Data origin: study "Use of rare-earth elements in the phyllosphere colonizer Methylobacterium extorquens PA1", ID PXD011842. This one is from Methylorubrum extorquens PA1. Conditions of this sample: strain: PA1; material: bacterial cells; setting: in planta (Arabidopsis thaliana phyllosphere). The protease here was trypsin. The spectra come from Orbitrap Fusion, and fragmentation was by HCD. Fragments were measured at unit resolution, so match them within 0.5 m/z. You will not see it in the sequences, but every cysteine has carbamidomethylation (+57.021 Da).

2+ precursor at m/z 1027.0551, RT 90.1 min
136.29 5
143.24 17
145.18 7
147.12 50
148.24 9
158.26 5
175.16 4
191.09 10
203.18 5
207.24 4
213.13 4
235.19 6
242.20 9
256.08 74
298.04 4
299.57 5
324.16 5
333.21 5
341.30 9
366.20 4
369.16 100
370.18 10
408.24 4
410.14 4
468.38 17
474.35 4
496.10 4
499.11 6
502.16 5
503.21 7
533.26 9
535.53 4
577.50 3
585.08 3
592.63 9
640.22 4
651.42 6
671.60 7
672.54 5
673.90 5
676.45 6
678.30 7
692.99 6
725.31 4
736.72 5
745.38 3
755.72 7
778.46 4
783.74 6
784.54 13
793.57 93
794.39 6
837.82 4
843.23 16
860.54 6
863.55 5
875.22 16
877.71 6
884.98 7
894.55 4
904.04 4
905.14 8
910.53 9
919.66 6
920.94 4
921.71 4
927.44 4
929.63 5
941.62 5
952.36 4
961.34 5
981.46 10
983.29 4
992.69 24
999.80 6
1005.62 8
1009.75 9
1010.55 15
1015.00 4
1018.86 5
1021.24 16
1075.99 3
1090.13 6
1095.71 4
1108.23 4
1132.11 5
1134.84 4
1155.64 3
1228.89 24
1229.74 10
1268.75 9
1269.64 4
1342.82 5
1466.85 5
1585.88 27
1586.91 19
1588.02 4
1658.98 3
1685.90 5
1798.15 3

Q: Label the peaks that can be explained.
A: 175.16 [y1 +R]; 910.53 [y8]; 1009.75 [y9 +V]; 1268.75 [y12 +GMA]; 1585.88 [y15 +PGY]; 793.57 [y15 2+]; 843.23 [y16 2+ +V]; 1798.15 [y17 +I]; 143.24 [b1 +[Carbamyl]-V]; 256.08 [b2 +I]; 369.16 [b3 +I]; 468.38 [b4 +V]; 1342.82 [b13]; 158.26 [y1-NH3]; 992.69 [y9-NH3]; 784.54 [y15-H2O 2+]; 341.30 [a3]; 136.29 [imm. Y]; 370.18 [b3 isotope]; 1269.64 [y12 isotope]; 1586.91 [y15 isotope]

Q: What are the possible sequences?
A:
#1 [Carbamyl]-VIIVPGYGMAVAQAQHSLR - probable